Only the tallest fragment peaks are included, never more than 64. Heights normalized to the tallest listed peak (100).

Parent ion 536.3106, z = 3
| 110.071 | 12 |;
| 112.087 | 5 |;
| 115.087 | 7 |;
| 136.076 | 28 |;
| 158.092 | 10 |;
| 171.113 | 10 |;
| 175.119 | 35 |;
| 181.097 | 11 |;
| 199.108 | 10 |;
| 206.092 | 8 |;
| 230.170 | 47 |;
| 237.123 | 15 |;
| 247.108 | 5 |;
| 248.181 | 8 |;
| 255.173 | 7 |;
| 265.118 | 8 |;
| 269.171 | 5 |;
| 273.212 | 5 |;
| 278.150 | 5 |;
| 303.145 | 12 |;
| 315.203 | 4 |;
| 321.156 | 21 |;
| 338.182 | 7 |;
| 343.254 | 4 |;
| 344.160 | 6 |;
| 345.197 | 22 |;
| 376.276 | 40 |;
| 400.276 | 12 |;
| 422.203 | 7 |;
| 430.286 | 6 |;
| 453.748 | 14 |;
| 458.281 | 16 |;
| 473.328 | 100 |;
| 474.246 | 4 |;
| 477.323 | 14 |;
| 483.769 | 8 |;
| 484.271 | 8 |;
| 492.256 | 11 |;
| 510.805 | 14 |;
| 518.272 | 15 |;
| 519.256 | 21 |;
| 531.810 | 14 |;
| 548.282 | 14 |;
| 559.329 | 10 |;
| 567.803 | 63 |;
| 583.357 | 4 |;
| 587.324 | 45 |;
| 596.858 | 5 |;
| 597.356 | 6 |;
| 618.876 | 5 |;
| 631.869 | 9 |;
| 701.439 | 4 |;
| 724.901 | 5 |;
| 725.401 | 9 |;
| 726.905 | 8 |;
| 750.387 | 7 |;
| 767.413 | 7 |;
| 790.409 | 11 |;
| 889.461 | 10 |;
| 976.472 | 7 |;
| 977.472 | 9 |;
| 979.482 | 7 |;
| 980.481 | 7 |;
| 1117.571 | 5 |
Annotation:
| m/z | ion |
|---|---|
| 376.276 | y1 |
| 473.328 | y2 |
| 701.439 | y4 |
| 510.805 | y6++ |
| 631.869 | y8++ |
| 345.197 | b1 |
| 458.281 | b2 |
| 587.324 | b3 |
| 750.387 | b4 |
| 453.748 | b5++ |
| 567.803 | b7++ |
| 889.461 | b5-NH3 |
| 1117.571 | b7-NH3 |
| 430.286 | a2 |
| 559.329 | a3 |
| 548.282 | internal-YRLD |
| 112.087 | immonium R-NH3 |
| 136.076 | immonium Y |
| 230.170 | intact tag |
Hits: {"(+229.16)-DLEYRLDPK(+229.16)": "99%"}
Chemical formula: C67[13C]8H121N15[15N]2O21
Calculated monoisotopic mass: 1605.9132 Da
Precursor error: -2.0 ppm
Share of listed intensity explained: 52%
Bonds covered: 7 of 8
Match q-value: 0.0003
Protein match: Unconventional myosin-Va (Myo5a, Q99104)
Order taken from the database: L6-D7

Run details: Sample from Mus musculus. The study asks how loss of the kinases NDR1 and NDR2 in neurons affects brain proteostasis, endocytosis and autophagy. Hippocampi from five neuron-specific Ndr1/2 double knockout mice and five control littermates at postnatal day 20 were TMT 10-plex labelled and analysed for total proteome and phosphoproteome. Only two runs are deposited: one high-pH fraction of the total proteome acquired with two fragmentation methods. The digestion used trypsin. Acquired on Orbitrap Eclipse with HCD.